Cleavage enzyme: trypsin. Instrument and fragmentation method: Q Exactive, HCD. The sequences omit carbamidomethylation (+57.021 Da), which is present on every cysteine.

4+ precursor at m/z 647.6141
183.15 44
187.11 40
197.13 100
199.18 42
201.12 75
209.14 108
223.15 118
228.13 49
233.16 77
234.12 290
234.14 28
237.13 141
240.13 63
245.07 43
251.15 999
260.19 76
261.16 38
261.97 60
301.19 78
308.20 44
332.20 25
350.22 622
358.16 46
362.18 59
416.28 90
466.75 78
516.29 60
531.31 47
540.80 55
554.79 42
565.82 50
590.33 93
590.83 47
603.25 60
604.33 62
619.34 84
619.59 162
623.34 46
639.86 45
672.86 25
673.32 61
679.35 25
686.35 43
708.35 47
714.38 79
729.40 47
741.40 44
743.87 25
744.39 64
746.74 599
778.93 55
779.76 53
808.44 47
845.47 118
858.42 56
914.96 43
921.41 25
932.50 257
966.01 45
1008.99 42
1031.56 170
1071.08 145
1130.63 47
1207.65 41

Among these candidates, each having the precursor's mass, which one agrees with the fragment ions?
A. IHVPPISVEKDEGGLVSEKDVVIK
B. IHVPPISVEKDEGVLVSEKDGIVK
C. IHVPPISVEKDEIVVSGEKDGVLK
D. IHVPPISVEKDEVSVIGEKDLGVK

IHVPPISVEKDEIVVSGEKDGVLK, candidate C. Matching b and y ions: 11 for A, 12 for B, 22 for C and 13 for D.

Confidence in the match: 0.99
Fragment annotation: 187.11 int SV; 197.13 int VP; 201.12 int IS; 209.14 int HV-CO; 223.15 a2; 237.13 int HV; 245.07 int DE; 251.15 b2; 260.19 y2; 308.20 int PPI; 332.20 b3-H2O; 350.22 b3; 358.16 int DEI; 416.28 y4; 466.75 y9^2; 516.29 y10^2; 531.31 y5; 565.82 y11^2; 619.34 y23^4; 619.59 y23^4+i; 623.34 int PPISVE; 672.86 b12^2; 714.38 y20^3; 729.40 b13^2; 744.39 y14^2; 746.74 y21^3; 778.93 b14^2; 779.76 y22^3; 808.44 y15^2; 845.47 y8; 932.50 y9; 966.01 y18^2; 1031.56 y10; 1071.08 y20^2; 1130.63 y11